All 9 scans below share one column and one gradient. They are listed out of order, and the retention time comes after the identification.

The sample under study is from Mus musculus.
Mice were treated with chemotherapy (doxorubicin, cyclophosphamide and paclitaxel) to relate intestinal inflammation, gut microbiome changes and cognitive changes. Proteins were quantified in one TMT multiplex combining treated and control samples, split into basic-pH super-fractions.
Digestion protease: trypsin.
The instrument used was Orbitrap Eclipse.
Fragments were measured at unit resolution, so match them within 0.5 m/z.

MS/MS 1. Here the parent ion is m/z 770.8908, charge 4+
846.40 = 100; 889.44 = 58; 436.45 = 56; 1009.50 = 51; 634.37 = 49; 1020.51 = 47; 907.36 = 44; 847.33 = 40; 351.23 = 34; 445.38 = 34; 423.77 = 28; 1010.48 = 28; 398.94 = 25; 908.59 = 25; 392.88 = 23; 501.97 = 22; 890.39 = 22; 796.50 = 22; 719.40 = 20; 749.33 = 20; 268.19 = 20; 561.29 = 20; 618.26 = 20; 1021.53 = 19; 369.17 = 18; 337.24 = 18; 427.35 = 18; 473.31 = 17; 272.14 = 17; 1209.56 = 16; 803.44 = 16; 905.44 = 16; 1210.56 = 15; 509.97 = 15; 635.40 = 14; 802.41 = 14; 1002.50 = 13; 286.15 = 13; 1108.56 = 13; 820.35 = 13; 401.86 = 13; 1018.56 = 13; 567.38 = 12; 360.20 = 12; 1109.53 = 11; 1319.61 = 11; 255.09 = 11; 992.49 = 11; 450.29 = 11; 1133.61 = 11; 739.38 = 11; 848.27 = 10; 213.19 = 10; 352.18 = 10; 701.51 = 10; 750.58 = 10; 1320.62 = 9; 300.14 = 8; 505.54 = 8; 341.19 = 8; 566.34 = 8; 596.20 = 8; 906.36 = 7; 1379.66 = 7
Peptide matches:
* (tmt)-ESDGTTSLIGEVWPGLTVYPDFTNPR (confidence 0.99)
Matched peaks: 272.14 [y2] | 369.17 [y3-NH3] | 423.77 [y7^2] | 505.54 [y8^2] | 561.29 [b3] | 618.26 [b4] | 634.37 [y5] | 635.40 [y5 isotope] | 719.40 [b5] | 749.33 [y6] | 802.41 [b6-H2O] | 820.35 [b6] | 846.40 [y7] | 847.33 [y7 isotope] | 889.44 [b7-H2O] | 890.39 [b7-H2O isotope] | 907.36 [b7] | 992.49 [y8-NH3 or a8] | 1002.50 [b8-H2O] | 1009.50 [y8] | 1010.48 [y8 isotope] | 1020.51 [b8] | 1021.53 [b8 isotope] | 1108.56 [y9] | 1109.53 [y9 isotope] | 1133.61 [b9] | 1209.56 [y10] | 1210.56 [y10 isotope] | 1319.61 [b11] | 1320.62 [b11 isotope] | 1379.66 [y12]
Recorded at 63.7 min

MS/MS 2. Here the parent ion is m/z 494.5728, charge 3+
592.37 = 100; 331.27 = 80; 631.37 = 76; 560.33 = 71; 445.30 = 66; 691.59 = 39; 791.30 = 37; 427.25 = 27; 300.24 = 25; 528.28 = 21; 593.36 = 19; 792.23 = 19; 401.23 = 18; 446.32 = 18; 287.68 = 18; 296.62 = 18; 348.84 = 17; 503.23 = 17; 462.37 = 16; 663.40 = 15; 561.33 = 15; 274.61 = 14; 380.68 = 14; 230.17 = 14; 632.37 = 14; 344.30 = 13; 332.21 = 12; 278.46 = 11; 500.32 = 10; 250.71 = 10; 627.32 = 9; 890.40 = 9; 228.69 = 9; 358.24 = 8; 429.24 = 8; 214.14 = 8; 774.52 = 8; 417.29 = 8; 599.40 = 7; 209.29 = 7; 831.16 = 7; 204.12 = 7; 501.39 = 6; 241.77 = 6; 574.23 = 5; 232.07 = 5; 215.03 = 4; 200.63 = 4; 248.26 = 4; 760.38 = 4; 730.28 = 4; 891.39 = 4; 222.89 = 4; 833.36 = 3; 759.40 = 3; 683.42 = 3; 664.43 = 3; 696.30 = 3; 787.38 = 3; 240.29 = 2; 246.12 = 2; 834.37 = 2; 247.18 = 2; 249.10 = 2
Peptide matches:
* (tmt)-NTM(ox)VC(cam)AGGDGVR (confidence 0.99)
Matched peaks: 331.27 [y3] | 344.30 [b1] | 417.29 [a2] | 427.25 [b2-H2O] | 429.24 [y4-NH3] | 445.30 [b2] | 446.32 [y4] | 503.23 [y5] | 560.33 [y6] | 561.33 [y6 isotope] | 592.37 [b3] | 593.36 [b3 isotope] | 631.37 [y7] | 632.37 [y7 isotope] | 663.40 [a4] | 691.59 [b4] | 791.30 [y8] | 792.23 [y8 isotope] | 833.36 [b5-H2O] | 890.40 [y9] | 891.39 [y9 isotope]
Recorded at 13.4 min

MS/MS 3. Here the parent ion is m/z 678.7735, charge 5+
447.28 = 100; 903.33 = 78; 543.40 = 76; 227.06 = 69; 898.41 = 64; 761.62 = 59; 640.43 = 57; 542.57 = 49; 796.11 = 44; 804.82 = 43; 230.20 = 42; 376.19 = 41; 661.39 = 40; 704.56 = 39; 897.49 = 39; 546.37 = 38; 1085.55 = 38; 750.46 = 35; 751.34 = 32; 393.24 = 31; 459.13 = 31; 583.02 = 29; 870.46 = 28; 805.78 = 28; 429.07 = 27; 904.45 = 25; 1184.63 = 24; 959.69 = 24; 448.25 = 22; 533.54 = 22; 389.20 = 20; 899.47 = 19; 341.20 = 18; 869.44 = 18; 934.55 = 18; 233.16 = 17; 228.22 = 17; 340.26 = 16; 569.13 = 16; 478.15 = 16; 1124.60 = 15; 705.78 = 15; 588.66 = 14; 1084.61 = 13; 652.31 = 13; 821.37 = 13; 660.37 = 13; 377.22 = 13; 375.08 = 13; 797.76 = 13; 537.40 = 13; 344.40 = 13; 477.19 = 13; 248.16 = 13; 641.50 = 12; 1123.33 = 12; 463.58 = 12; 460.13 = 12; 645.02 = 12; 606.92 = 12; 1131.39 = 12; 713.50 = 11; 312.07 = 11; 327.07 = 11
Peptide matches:
* (tmt)-YK(tmt)EWVDQNSPVLLNDPVLC(cam)DVAK(tmt) (confidence 0.99)
Matched peaks: 376.19 [y1] | 377.22 [y1 isotope] | 393.24 [b1] | 447.28 [y2] | 448.25 [y2 isotope] | 533.54 [b4^2] | 546.37 [y3] | 583.02 [b5^2] | 640.43 [b6^2] | 661.39 [y4] | 704.56 [b7^2] | 750.46 [b2] | 761.62 [b8^2] | 804.82 [b9^2] | 821.37 [y5] | 903.33 [b11^2] | 934.55 [y6] | 959.69 [b12^2]
Recorded at 57.0 min

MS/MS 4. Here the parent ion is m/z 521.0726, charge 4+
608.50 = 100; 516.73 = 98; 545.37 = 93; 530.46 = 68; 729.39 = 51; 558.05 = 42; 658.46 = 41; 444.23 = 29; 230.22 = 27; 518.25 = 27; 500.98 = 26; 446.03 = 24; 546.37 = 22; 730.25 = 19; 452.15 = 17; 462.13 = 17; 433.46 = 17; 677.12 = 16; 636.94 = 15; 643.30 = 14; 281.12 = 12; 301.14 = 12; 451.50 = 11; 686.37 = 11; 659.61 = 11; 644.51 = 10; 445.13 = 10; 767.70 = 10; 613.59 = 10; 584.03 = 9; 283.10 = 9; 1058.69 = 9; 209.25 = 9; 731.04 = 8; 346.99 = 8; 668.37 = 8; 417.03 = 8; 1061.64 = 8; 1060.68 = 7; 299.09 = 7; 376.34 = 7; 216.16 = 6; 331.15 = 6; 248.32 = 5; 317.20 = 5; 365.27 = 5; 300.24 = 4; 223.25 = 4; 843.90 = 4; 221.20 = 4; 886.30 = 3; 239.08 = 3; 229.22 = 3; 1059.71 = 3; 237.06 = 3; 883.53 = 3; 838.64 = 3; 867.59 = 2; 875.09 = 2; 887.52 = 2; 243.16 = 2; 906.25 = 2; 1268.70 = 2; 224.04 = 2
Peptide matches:
* (tmt)-SIDIAHTNLK(tmt)PGK(tmt) (confidence 0.99)
Matched peaks: 317.20 [b1] | 376.34 [y1] | 433.46 [y2] | 500.98 [y5^2] | 516.73 [parent-H2O^4] | 518.25 [b10^3] | 530.46 [y3] | 545.37 [b3] | 546.37 [b3 isotope] | 558.05 [y6^2] | 608.50 [y7^2] | 658.46 [b4] | 659.61 [b4 isotope] | 677.12 [y8^2] | 729.39 [b5] | 730.25 [b5 isotope] | 767.70 [b10-H2O^2]
Recorded at 29.4 min

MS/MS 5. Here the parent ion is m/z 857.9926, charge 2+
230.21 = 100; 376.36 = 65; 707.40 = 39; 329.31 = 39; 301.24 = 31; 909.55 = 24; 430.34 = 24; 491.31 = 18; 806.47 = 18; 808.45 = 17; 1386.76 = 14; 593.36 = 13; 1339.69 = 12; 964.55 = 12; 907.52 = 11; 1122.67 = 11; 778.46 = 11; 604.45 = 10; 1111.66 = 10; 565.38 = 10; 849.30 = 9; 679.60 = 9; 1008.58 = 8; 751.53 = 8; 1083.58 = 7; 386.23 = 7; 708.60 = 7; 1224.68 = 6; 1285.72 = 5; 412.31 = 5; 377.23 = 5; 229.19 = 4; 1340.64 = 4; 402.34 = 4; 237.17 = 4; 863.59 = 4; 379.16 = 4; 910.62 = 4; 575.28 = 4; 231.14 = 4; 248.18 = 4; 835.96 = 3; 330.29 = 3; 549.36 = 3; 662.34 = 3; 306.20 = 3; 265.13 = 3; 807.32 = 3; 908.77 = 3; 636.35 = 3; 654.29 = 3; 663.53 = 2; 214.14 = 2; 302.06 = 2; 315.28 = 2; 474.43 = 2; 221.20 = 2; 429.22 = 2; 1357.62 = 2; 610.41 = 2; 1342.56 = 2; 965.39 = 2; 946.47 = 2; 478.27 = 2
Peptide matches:
* (tmt)-VTYNVTGFIDK(tmt) (confidence 0.99)
Matched peaks: 301.24 [a1] | 329.31 [b1] | 376.36 [y1] | 377.23 [y1 isotope] | 402.34 [a2] | 412.31 [b2-H2O] | 430.34 [b2] | 491.31 [y2] | 565.38 [a3] | 575.28 [b3-H2O] | 593.36 [b3] | 604.45 [y3] | 707.40 [b4] | 751.53 [y4] | 778.46 [a5] | 806.47 [b5] | 807.32 [b5 isotope] | 808.45 [y5] | 849.30 [parent-H2O^2] | 907.52 [b6] | 909.55 [y6] | 910.62 [y6 isotope] | 946.47 [b7-H2O] | 964.55 [b7] | 965.39 [b7 isotope] | 1008.58 [y7] | 1083.58 [a8] | 1111.66 [b8] | 1122.67 [y8] | 1224.68 [b9] | 1285.72 [y9] | 1339.69 [b10] | 1340.64 [b10 isotope] | 1386.76 [y10]
Recorded at 46.1 min

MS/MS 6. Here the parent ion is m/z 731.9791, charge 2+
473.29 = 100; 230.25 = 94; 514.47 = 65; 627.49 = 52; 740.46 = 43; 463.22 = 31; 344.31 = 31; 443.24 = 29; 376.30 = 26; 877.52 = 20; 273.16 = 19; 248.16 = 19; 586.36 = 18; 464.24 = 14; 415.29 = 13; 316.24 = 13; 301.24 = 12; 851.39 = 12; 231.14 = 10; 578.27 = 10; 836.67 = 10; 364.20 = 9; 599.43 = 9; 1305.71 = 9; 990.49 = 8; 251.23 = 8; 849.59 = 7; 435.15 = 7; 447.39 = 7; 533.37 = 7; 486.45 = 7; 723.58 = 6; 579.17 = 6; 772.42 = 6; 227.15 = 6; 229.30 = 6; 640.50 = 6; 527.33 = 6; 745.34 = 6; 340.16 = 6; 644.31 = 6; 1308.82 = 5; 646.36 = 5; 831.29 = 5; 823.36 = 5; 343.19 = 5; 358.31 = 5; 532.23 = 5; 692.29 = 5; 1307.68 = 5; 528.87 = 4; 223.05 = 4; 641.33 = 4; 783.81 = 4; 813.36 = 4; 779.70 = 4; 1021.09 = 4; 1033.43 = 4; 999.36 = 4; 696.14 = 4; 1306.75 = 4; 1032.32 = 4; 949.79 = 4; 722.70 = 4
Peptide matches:
* (tmt)-NVAILHLPK(tmt) (confidence 0.99)
Matched peaks: 316.24 [a1] | 344.31 [b1] | 358.31 [y1-H2O] | 376.30 [y1] | 415.29 [a2] | 443.24 [b2] | 473.29 [y2] | 486.45 [a3] | 514.47 [b3] | 586.36 [y3] | 599.43 [a4] | 627.49 [b4] | 740.46 [b5] | 836.67 [y5] | 849.59 [a6] | 877.52 [b6] | 990.49 [b7]
Recorded at 35.6 min

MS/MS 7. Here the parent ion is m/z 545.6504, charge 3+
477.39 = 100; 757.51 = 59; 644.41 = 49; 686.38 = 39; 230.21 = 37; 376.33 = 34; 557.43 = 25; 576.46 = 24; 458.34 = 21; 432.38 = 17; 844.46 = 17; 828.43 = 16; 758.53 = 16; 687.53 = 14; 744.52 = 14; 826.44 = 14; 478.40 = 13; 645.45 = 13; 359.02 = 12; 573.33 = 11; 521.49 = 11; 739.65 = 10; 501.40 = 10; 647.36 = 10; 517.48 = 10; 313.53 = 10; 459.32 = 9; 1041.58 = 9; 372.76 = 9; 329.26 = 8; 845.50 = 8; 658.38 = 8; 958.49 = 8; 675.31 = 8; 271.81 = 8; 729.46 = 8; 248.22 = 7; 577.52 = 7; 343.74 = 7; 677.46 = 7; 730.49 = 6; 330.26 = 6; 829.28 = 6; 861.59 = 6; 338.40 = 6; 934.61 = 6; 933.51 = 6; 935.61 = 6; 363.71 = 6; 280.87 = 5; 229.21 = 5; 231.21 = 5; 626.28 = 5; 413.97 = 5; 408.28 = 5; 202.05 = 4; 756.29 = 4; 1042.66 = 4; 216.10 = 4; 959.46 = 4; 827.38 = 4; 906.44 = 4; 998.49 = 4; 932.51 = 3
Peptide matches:
* (tmt)-VEVEASNTVTK(tmt) (confidence 0.99)
Matched peaks: 329.26 [b1] | 376.33 [y1] | 413.97 [b6-H2O^2] | 458.34 [b2] | 477.39 [y2] | 478.40 [y2 isotope] | 521.49 [b8-H2O^2] | 557.43 [b3] | 576.46 [y3] | 577.52 [y3 isotope] | 677.46 [y4] | 686.38 [b4] | 687.53 [b4 isotope] | 757.51 [b5] | 758.53 [b5 isotope] | 844.46 [b6] | 845.50 [b6 isotope] | 861.59 [y6-NH3] | 958.49 [b7] | 959.46 [b7 isotope] | 1041.58 [b8-H2O] | 1042.66 [b8-H2O isotope]
Recorded at 26.0 min

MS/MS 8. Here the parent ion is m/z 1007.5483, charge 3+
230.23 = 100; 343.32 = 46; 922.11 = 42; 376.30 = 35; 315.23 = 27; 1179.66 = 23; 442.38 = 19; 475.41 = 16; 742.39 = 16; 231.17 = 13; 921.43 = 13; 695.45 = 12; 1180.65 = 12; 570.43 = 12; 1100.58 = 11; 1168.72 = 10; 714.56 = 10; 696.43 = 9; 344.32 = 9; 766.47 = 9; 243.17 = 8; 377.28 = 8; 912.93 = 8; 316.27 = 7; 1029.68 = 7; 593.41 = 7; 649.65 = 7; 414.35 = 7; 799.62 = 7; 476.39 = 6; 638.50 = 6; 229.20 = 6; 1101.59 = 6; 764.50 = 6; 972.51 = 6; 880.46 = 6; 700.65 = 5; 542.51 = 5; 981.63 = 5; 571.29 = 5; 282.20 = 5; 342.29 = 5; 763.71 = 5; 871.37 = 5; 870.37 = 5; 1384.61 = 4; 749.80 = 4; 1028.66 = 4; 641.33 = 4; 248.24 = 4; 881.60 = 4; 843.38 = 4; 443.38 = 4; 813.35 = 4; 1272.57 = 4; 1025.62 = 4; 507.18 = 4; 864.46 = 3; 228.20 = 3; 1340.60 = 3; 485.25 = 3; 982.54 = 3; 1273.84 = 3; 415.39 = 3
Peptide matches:
* (tmt)-IVQGDTEGRLEVVTDPTTNAGYVK(tmt) (confidence 0.99)
Matched peaks: 315.23 [a1] | 343.32 [b1] | 376.30 [y1] | 377.28 [y1 isotope] | 414.35 [a2] | 442.38 [b2] | 443.38 [b2 isotope] | 475.41 [y2] | 476.39 [y2 isotope] | 542.51 [a3] | 570.43 [b3] | 571.29 [b3 isotope] | 593.41 [b9^2] | 638.50 [y3] | 695.45 [y4] | 714.56 [b11^2 or a5] | 742.39 [b5] | 766.47 [y5] | 843.38 [b6] | 880.46 [y6] | 921.43 [b15^2] | 972.51 [b7] | 981.63 [y7] | 982.54 [y7 isotope] | 1029.68 [b8] | 1168.72 [b9-NH3] | 1179.66 [y9] | 1180.65 [y9 isotope] | 1273.84 [b22^2]
Recorded at 39.7 min

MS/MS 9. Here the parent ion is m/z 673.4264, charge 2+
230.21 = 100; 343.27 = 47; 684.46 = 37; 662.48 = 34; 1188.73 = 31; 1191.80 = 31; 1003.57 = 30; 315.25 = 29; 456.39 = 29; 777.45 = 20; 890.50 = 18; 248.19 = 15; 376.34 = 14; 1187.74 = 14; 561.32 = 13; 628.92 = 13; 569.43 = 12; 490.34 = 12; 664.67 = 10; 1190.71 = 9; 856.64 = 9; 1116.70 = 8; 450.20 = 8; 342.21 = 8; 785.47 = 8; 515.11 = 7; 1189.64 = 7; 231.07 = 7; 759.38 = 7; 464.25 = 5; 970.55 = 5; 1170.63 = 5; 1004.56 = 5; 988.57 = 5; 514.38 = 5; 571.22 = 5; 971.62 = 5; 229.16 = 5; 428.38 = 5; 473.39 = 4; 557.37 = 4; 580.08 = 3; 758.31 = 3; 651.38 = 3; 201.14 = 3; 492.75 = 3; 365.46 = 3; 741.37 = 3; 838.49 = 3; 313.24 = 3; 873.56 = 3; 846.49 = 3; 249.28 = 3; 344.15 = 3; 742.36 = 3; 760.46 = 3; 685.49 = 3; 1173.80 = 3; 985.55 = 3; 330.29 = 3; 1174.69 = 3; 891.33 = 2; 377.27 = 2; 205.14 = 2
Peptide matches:
* (tmt)-LITDALNK(tmt) (confidence 0.95)
* (tmt)-LITDLANK(tmt) (confidence 0.05)
The order of two neighbouring residues is in doubt.
Matched peaks (first sequence): 315.25 [a1] | 343.27 [b1] | 376.34 [y1] | 377.27 [y1 isotope] | 428.38 [a2] | 456.39 [b2] | 473.39 [y2-NH3] | 490.34 [y2] | 557.37 [b3] | 664.67 [parent-H2O^2] | 838.49 [b6-H2O] | 856.64 [b6] | 873.56 [y6-NH3] | 890.50 [y6] | 891.33 [y6 isotope] | 970.55 [b7] | 985.55 [y7-H2O] | 1003.57 [y7] | 1004.56 [y7 isotope]
Recorded at 35.9 min